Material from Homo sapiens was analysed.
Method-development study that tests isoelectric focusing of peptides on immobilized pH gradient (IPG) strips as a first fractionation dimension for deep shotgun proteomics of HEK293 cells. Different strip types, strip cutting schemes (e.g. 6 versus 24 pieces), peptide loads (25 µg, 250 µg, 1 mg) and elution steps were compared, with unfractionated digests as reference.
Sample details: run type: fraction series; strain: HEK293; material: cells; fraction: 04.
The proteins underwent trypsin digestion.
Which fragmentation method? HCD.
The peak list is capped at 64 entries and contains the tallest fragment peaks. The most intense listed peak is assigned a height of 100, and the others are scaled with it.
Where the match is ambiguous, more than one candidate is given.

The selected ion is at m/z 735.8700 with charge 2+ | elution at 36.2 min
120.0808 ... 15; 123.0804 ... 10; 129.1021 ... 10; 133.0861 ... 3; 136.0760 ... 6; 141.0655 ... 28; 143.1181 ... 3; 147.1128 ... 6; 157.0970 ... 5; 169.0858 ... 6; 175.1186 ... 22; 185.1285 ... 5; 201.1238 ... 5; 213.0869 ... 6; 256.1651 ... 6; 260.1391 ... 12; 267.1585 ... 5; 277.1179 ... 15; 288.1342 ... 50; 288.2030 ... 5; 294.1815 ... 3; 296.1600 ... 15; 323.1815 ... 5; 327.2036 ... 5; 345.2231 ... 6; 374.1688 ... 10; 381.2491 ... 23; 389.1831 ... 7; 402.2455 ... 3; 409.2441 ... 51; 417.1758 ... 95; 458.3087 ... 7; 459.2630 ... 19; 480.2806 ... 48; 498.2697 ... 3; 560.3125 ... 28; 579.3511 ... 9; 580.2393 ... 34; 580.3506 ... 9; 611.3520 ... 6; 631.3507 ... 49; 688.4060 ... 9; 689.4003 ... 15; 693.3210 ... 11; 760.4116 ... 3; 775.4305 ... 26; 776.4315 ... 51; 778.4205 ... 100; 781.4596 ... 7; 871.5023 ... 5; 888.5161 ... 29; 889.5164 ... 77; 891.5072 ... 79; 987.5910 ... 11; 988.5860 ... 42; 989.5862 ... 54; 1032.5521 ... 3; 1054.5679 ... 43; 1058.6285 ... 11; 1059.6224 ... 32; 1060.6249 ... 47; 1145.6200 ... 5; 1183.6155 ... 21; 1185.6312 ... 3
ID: [Carbamyl]-PFEYLFATGNLR
How sure: 99%
Mods: carbamylation on the N-terminus | Elemental formula: C69H99N17O19 | Theoretical neutral mass: 1469.7303 Da | Mass error: -3.3 ppm | Protein match: DNA-directed RNA polymerase I subunit RPA2 (POLR1B, Q9H9Y6) | Species: Homo sapiens | Neutral mass: 1469.725 Da | Stretches of unproven order: none
Labelled peaks:
| m/z | ion |
|---|---|
| 175.12 | y1+ |
| 288.20 | y2+ |
| 402.25 | y3+ |
| 459.26 | y4+ |
| 560.31 | y5+ |
| 631.35 | y6+ |
| 778.42 | y7+ |
| 891.51 | y8+ |
| 1054.57 | y9+ |
| 1183.62 | y10+ |
| 141.07 | b1+ |
| 288.13 | b2+ |
| 417.18 | b3+ |
| 580.24 | b4+ |
| 693.32 | b5+ |
| 760.41 | y7-H2O+ |
| 260.14 | a2+ |
| 389.18 | a3+ |
| 277.12 | internal FE |
| 120.08 | immonium F |
| 136.08 | immonium Y |